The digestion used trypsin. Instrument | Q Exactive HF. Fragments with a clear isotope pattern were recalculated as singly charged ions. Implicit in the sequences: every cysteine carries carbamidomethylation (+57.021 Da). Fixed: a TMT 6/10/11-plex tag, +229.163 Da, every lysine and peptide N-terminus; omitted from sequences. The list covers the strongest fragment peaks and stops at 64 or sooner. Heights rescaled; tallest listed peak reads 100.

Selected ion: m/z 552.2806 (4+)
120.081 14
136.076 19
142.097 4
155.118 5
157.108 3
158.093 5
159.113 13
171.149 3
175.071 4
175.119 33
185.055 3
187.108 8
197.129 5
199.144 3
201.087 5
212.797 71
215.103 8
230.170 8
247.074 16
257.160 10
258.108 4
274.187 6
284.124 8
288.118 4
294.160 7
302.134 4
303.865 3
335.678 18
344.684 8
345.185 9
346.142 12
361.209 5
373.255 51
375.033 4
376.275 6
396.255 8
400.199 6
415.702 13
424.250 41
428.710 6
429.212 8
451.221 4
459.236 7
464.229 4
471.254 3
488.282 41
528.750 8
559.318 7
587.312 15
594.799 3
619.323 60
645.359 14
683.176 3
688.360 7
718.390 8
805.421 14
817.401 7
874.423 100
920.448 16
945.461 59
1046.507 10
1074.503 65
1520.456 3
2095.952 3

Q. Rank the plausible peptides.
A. GHYTEGAELVDSVMDVVR
Conf.: 99%

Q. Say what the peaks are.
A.
874.423 b6
1074.503 b8
619.323 y5
945.461 b7
373.255 y3
424.250 b2
488.282 y4
175.119 y1
136.076 imm. Y
335.678 b4-H2O++
247.074 int MD
920.448 y8
587.312 b3
805.421 y7
159.113 int SV-CO
346.142 int VMD
257.160 y2-NH3
1046.507 a8
528.750 b8-H2O++
230.170 cleaved tag
215.103 int VD
187.108 int SV
396.255 a2
344.684 b4++
284.124 int VDS-H2O
718.390 y6
688.360 b4
817.401 b5
294.160 b3++
559.318 a3
428.710 b6-H2O++
274.187 y2
400.199 b5-H2O++
158.093 y1-NH3
201.087 int AE
464.229 b7-H2O++
302.134 int VDS
258.108 int EGA
288.118 int TEG
471.254 y4-NH3
199.144 int VV
171.149 int VV-CO
157.108 y1-H2O

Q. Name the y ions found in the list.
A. y1, y2, y3, y4, y5, y6, y7 and y8.